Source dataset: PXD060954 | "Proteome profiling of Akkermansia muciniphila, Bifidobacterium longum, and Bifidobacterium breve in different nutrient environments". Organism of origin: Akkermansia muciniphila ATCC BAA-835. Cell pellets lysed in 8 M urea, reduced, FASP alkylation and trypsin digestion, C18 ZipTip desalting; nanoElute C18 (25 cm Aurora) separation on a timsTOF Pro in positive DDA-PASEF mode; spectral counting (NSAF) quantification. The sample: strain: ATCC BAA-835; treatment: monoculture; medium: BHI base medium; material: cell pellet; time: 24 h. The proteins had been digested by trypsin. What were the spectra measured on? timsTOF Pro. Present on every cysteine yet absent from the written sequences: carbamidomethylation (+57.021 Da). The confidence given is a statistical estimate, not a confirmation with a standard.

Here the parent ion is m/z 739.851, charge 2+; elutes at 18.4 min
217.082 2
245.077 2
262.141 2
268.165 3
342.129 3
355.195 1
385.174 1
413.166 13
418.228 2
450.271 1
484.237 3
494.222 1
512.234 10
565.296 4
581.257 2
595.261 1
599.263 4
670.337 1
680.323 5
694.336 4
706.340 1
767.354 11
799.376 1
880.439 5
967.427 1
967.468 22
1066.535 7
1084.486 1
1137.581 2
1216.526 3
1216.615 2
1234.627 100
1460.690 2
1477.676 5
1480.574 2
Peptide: DEPAVSISDFGVDK (moderate) or DEPAVSLSDFGVDK (very weak)
The sequence fits with Ile and with Leu.
Explained peaks, assuming the first: a_2 217.082, b_2 245.077, y_2 262.141, int(PAV) 268.165, b_3 342.129, int(PAVS) 355.195, b_4 413.166, y_4 418.228, y_9++ 484.237, b_5-H2O 494.222, b_5 512.234, y_5 565.296, b_6-H2O 581.257, b_6 599.263, y_6 680.323, b_7-H2O 694.336, y_7 767.354, b_8 799.376, y_8 880.439, y_9 967.468, y_10 1066.535, y_11 1137.581, y_12-H2O 1216.615, y_12 1234.627